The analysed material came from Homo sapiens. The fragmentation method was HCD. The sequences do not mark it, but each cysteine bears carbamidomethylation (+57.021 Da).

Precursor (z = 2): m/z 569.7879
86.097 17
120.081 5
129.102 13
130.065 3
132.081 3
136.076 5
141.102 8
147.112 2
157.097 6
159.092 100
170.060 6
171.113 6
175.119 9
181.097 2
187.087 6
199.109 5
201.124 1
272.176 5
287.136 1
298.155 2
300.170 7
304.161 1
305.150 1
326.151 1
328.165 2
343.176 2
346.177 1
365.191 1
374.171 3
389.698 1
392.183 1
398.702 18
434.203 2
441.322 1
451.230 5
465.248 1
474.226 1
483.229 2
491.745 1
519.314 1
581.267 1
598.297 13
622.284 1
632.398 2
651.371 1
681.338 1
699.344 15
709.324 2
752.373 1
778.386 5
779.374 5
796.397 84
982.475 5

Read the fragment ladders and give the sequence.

Charge 2+ and m/z 569.7879 put the neutral mass of the precursor at 1137.561 Da.

y ions in order from the C-terminus, measured from water plus a proton (19.018):
y1 175.119: +156.101 = R
y2 304.161: +129.042 = E
y3 451.230: +147.069 = F
y4 598.297: +147.067 = F
y5 699.344: +101.047 = T
y6 796.397: +97.053 = P
y7 982.475: +186.078 = W
Final y -> MH+: 156.09 = a gap that fits R, or G + V (order open)

b ladder (N-terminus first), start = proton (1.007):
b? 157.097: +156.090 = a gap that fits R, or G + V (order open)
b? 343.176: +186.079 = W

Combined: <156.090>WPTFFER. These steps give only the mass of each gap.

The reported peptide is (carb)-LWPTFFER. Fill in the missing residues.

156.090: (carb)-L, 156.090 by calculation
Its calculated mass is 1137.561 Da, and the precursor gives 1137.561.

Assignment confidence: 0.99
Identified fragments:
m/z 86.097: Imm-L/I
m/z 120.081: Imm-F
m/z 129.102: a1+
m/z 157.097: b1+
m/z 159.092: Imm-W
m/z 171.113: internal PT-CO
m/z 175.119: y1+
m/z 181.097: internal PT-H2O
m/z 199.109: internal PT
m/z 287.136: y2-NH3+
m/z 304.161: y2+
m/z 328.165: internal PTF-H2O
m/z 343.176: b2+
m/z 346.177: internal PTF
m/z 389.698: y6-H2O++
m/z 398.702: y6++
m/z 434.203: y3-NH3+
m/z 451.230: y3+
m/z 483.229: y7-NH3++
m/z 491.745: y7++
m/z 581.267: y4-NH3+
m/z 598.297: y4+
m/z 622.284: internal PTFFE
m/z 681.338: y5-H2O+
m/z 699.344: y5+
m/z 778.386: y6-H2O+
m/z 779.374: y6-NH3+
m/z 796.397: y6+
m/z 982.475: y7+